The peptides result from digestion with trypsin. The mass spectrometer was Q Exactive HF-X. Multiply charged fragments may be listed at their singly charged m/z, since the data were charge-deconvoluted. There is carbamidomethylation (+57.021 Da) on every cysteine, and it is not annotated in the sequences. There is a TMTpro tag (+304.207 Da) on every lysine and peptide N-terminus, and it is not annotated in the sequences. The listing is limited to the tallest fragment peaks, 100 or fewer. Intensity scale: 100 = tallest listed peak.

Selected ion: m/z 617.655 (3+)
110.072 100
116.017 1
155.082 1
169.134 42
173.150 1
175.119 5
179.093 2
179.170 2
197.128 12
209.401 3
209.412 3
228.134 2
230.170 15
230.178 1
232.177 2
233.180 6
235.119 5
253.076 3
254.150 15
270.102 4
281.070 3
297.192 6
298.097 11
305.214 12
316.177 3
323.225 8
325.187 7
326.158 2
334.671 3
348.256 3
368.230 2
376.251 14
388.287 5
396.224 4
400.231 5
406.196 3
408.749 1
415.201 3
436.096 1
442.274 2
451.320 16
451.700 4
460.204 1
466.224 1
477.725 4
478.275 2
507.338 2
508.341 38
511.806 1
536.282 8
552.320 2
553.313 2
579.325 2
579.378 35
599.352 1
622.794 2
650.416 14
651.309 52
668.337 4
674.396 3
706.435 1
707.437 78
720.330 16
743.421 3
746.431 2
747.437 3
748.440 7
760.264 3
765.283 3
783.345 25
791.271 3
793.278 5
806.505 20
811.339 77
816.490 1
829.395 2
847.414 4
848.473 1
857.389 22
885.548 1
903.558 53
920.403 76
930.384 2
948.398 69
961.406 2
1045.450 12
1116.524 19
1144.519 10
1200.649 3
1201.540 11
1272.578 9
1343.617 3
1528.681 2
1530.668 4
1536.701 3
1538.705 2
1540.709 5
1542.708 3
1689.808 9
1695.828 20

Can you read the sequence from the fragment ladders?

In neutral form, the 3+ precursor at m/z 617.655 has a mass of 1849.943 Da.

Start at 19.018 (water plus a proton) and follow the y series from the C-terminus:
y1 451.320: +432.302 = K(+304.21)
y2 508.341: +57.021 = G
y3 579.378: +71.037 = A
y4 650.416: +71.038 = A
y5 707.437: +57.021 = G
y6 806.505: +99.068 = V
y7 903.558: +97.053 = P
y9 1200.649: +297.091 = a gap that fits C(+57.02) + H (order open)
The gap from the last y ion to the whole peptide (MH+) is 650.30, which corresponds to a gap that fits C(+57.02) + W, after taking off the terminal +304.21 (order open)

b-ion ladder, read starting at the N-terminus, from a single proton (1.007):
b1 376.251: +375.244 = A with the terminal +304.21
b2 536.282: +160.031 = C(+57.02)
b3 651.309: +115.027 = D
b4 811.339: +160.030 = C(+57.02)
b5 948.398: +137.059 = H
b6 1045.450: +97.052 = P
b7 1144.519: +99.069 = V
b8 1201.540: +57.021 = G
b9 1272.578: +71.038 = A
b10 1343.617: +71.039 = A
Final b -> MH+ less water: 489.32 = a gap that fits G + K(+304.21) (order open)

So the match is ACDCHPVGAAGK, and its mass works out to 1849.942 Da.

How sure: 99%
Marked peaks: y(1)+ +K (451.320); y(2)+ +G (508.341); y(3)+ +A (579.378); y(4)+ +A (650.416); y(5)+ +G (707.437); y(6)+ +V (806.505); y(7)+ +P (903.558); y(9)+ +CH (1200.649); b(1)+ +A (376.251); b(2)+ +C (536.282); b(3)+ +D (651.309); b(4)+ +C (811.339); b(5)+ +H (948.398); b(6)+ +P (1045.450); b(7)+ +V (1144.519); b(8)+ +G (1201.540); b(9)+ +A (1272.578); b(10)+ +A (1343.617); b(5)-H2O+ (930.384); a(1)+ (348.256); a(4)+ (783.345); a(5)+ (920.403); a(7)+ (1116.524); int(PV-CO) (169.134); int(PV) (197.128); int(VGA) (228.134); int(HP) (235.119); int(PVG) (254.150); int(CH-CO) (270.102); int(CH) (298.097); int(PVGA) (325.187); int(PVGAA) (396.224); int(CDC) (436.096); H immonium (110.072); intact tag (305.214)